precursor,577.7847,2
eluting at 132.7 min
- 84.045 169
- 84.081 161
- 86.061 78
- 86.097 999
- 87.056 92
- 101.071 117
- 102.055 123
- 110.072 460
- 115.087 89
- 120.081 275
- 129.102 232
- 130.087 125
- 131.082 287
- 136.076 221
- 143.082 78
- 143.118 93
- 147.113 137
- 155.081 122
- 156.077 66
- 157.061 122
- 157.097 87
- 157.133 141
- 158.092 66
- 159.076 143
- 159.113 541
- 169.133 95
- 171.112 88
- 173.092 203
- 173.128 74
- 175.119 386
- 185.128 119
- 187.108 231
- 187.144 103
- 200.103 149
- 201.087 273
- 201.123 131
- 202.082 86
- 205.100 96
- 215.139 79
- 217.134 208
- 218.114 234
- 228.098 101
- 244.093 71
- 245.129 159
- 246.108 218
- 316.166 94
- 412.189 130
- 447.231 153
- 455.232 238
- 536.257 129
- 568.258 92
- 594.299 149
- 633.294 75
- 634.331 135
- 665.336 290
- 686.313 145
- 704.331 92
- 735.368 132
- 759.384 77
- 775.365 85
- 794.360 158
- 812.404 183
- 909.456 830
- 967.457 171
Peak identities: [(175.119, "y1 +R"), (447.231, "y4 +TGN"), (594.299, "y5 +F"), (665.336, "y6 +A"), (812.404, "y7 +F"), (909.456, "y8 +P"), (455.232, "y8++"), (159.076, "b1 +[Carbamidomethyl]-T"), (246.108, "b2 +S"), (158.092, "y1-NH3"), (228.098, "b2-H2O"), (131.082, "a1"), (218.114, "a2"), (316.166, "int(PFA)"), (87.056, "imm N"), (120.081, "imm F")]
Putative IDs:
1. [Carbamidomethyl]-TSPFAFTGNR - very likely, 85%
PTMs: carbamidomethylation on the N-terminus
Chemical formula: C51H75N15O16
Calculated monoisotopic mass: 1153.5516 Da
Explained intensity: 33%
Bond coverage: 7 of 9
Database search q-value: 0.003
Precursor neutral mass: 1153.555 Da

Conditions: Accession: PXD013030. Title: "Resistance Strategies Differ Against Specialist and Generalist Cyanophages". Conditions of this sample: organism: Synechococcus; treatment: cyanophage infection. Enzyme: trypsin. The fragmentation method was HCD, and the measurements were made on Q Exactive.